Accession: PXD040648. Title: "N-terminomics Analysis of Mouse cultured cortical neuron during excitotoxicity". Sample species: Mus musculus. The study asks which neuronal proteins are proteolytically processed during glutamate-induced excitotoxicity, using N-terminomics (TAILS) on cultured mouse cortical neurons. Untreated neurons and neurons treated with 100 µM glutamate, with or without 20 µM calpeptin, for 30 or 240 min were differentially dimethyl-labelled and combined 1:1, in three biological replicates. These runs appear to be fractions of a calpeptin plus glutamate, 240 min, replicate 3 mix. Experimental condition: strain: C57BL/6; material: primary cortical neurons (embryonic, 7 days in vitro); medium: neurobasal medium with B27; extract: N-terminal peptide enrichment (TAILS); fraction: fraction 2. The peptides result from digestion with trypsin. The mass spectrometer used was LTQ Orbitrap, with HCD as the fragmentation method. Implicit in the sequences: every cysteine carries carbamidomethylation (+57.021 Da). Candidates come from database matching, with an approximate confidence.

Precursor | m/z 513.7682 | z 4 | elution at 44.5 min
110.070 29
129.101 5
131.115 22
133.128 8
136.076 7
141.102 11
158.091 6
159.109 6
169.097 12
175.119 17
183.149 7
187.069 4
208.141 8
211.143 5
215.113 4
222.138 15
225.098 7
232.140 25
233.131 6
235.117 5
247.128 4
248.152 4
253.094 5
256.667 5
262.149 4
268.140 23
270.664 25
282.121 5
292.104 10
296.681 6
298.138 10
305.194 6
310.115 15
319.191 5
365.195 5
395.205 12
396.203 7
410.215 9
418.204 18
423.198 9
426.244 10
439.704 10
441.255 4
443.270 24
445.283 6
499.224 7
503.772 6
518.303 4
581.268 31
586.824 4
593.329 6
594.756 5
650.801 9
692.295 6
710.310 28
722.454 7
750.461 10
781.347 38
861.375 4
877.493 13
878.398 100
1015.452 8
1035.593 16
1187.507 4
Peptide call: (me2+4)-QRQPPLLGDHPAEYGEGR
ID confidence: probable
PTMs: a deuterated dimethyl label on the N-terminus
Chemical formula: C89H134[2H]4N28O28
Error: -2.4 ppm
Share of listed intensity explained: 61%
Cleavages seen: 11 of 17
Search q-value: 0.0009
Protein: Heterogeneous nuclear ribonucleoprotein L (Hnrnpl, G5E924)
Organism: Mus musculus
Order taken from the database: Q1-Q3, P4-L6, G8-D9, G15-E16
Peak identities:
110.070	imm H
133.128	a1
136.076	imm Y
141.102	int. PA-CO
158.091	y1-NH3
169.097	int. PA
175.119	y1
183.149	int. PL-CO
187.069	int. GE
211.143	int. PL
215.113	y2-NH3
225.098	int. DH-CO
232.140	y2
235.117	int. HP
253.094	int. DH
298.138	int. PAE
310.115	int. GDH
418.204	y4
423.198	int. LGDH
439.704	y8²⁺
445.283	b3
499.224	y9-H2O²⁺
581.268	y5
593.329	int. PPLLGD
650.801	y12²⁺
692.295	y6-H2O
710.310	y6
781.347	y7
861.375	y8-NH3
878.398	y8
1015.452	y9
1187.507	y11